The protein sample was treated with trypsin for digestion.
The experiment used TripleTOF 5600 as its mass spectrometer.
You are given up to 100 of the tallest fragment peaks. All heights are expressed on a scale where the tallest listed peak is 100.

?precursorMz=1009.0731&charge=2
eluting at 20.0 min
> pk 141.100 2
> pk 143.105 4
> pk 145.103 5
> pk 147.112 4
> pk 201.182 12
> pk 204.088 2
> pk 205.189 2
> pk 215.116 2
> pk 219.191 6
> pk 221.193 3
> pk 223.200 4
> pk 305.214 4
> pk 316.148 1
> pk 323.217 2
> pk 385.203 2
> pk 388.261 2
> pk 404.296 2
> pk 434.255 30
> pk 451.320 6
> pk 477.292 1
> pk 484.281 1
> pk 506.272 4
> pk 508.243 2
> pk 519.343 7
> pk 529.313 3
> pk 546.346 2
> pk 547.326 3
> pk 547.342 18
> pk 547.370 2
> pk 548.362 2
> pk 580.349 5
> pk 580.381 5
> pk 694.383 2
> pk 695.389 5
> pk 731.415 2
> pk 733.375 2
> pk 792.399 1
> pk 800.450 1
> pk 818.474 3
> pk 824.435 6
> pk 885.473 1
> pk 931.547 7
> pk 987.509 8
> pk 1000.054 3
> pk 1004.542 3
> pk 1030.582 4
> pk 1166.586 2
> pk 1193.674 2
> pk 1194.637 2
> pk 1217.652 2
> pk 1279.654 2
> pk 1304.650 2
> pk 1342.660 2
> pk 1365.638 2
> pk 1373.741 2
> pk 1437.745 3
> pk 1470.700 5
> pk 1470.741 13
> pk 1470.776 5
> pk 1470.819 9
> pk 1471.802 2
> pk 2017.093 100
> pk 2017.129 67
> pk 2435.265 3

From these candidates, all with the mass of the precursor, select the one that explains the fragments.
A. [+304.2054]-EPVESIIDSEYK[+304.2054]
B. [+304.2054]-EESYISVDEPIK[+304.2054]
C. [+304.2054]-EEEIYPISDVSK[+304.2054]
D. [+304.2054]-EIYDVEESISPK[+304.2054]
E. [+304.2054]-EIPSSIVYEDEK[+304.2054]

Answer: E

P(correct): 0.99
Labelled peaks: cleaved tag 305.21, b1 434.26, y1 451.32, PSSIV internal 484.28, a2 519.34, b2 547.34, y3 695.39, b4 731.42, b5-18 800.45, y4 824.44, b6 931.55, y5 987.51, prec-18(2+) 1000.05, b8 1193.67, b10 1437.75, y10 1470.78, prec 2017.09